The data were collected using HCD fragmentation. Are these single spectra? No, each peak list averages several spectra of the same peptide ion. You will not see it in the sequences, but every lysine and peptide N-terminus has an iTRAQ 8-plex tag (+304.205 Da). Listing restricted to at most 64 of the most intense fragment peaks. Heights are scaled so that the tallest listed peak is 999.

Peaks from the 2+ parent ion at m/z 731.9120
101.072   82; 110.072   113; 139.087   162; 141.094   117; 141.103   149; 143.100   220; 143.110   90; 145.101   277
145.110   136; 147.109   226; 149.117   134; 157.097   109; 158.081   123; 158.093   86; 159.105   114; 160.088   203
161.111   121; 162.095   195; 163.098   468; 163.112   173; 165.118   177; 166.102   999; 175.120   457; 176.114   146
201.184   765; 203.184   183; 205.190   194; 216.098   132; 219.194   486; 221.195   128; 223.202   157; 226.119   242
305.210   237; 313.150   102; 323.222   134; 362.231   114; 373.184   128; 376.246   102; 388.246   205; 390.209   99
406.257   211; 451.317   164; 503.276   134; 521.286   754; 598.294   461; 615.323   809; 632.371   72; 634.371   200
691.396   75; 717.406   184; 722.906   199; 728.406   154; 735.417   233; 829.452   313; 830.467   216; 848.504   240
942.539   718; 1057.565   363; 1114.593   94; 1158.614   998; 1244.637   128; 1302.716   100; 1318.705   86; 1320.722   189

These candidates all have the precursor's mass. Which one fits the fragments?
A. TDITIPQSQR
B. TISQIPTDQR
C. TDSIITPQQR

A - TDITIPQSQR. Count the b and y ions that match: 12 for A, 3 for B and 5 for C.

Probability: 99%
Marked peaks: 175.12 = y1; 390.21 = y3; 615.32 = y5; 728.41 = y6; 829.45 = y7; 942.54 = y8; 1057.57 = y9; 406.26 = b1; 521.29 = b2; 634.37 = b3; 735.42 = b4; 848.50 = b5; 158.09 = y1-NH3; 373.18 = y3-NH3; 598.29 = y5-NH3; 503.28 = b2-H2O; 717.41 = b4-H2O; 722.91 = p-H2O²⁺; 313.15 = int. PQS; 101.07 = immonium Q; 305.21 = whole tag; 830.47 = y7 isotope